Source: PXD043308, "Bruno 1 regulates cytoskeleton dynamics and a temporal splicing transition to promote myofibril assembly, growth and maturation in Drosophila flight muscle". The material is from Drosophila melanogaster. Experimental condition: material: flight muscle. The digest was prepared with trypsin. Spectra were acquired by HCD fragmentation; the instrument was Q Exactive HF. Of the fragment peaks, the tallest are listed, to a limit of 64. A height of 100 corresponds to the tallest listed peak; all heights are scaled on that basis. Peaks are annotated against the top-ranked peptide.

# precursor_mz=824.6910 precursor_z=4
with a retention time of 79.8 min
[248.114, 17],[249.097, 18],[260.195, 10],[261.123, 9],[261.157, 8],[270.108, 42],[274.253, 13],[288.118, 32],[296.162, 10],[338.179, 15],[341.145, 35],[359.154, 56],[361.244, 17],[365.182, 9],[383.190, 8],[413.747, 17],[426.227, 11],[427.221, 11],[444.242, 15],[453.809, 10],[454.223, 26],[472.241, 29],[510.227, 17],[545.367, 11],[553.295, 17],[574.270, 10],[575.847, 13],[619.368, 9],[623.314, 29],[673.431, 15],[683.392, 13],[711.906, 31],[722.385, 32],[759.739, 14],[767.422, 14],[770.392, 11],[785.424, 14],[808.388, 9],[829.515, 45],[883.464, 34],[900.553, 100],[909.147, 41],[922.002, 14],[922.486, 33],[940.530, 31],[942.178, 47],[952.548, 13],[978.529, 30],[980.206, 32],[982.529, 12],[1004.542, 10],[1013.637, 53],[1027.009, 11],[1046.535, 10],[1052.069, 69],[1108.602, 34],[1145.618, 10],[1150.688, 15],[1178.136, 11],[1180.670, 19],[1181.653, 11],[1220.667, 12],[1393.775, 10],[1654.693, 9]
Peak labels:
y2 +LK: 260.195
y3 +T: 361.244
y5 +LA: 545.367
y6 +Q: 673.431
y8 +GV: 829.515
y9 +A: 900.553
y10 +L: 1013.637
y11 +H: 1150.688
y11²⁺: 575.847
y12²⁺ +S: 619.368
y14²⁺ +GA: 683.392
y15²⁺ +G: 711.906
y18²⁺ +YEQ: 922.002
y19²⁺ +L: 978.529
y20²⁺ +F: 1052.069
y21²⁺ +I: 1108.602
y23²⁺ +SH: 1220.667
y26³⁺ +GDL: 909.147
y27³⁺ +V: 942.178
b3 +GTE: 288.118
b4 +A: 359.154
b5 +L: 472.241
y16-NH3²⁺: 767.422
b3-H2O: 270.108
b4-H2O: 341.145
b5-H2O: 454.223
b6-H2O: 553.295
a5: 444.242
Leading candidate: GTEALVGDLSHIFLYEQGGASHLAGVQLATLK, probability 0.99
Theoretical neutral mass: 3294.7248 Da | Mass error: +3.0 ppm | Intensity explained: 61% | Protein match: LD34157p (Dmel\CG10184, Q9VCK6) | Taxon: Drosophila melanogaster | Residues whose order the peaks leave open: G1-E3, G7-L9, S10-H11, Y15-Q17, G19-A20, G25-V26, L28-A29, L31-K32